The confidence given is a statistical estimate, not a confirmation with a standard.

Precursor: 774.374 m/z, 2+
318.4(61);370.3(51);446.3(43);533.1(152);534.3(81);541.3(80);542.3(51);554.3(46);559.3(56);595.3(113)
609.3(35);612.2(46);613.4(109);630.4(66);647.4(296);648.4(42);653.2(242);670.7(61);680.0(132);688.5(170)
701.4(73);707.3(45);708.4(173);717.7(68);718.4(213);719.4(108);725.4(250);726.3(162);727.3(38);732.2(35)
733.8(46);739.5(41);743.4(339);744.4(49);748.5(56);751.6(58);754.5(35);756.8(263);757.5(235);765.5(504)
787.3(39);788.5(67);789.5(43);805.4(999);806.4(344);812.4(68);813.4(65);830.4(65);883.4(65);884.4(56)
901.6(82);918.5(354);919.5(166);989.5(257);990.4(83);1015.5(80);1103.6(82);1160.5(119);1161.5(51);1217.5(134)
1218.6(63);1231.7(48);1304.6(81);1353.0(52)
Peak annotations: 446.3 y_4+ | 533.1 y_5+ | 647.4 y_6+ | 718.4 y_7+ | 805.4 y_8+ | 918.5 y_9+ | 989.5 y_10+ | 1103.6 y_11+ | 1160.5 y_12+ | 1217.5 y_13+ | 609.3 y_13++ | 1304.6 y_14+ | 688.5 y_15++ | 559.3 b_7+ | 743.4 b_9+ | 830.4 b_10+ | 901.6 b_11+ | 1015.5 b_12+ | 701.4 y_7-NH3+ | 787.3 y_8-H2O+ | 788.5 y_8-NH3+ | 370.3 b_5-H2O+ | 541.3 b_7-H2O+ | 612.2 b_8-H2O+ | 725.4 b_9-H2O+ | 812.4 b_10-H2O+ | 883.4 b_11-H2O+ | 765.5 parent-H2O++ | 648.4 y_6+ 13C | 719.4 y_7+ 13C | 744.4 b_9+ 13C | 789.5 y_8-NH3+ 13C | 806.4 y_8+ 13C | 919.5 y_9+ 13C | 990.4 y_10+ 13C | 1161.5 y_12+ 13C | 1218.6 y_13+ 13C
Proposed sequence: ATASGGNALSANSQNGK
Estimated confidence: confident
Close rivals: none found
Explained intensity: 70%
Residues the ladder does not order: A1-T2, Q14-K17

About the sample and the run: Organisms in this study: Bathymodiolus thermophilus and Bathymodiolus azoricus. Experimental condition: material: gill tissue. The digestion used trypsin. Low-resolution MS/MS; allow 0.5 m/z on fragment masses.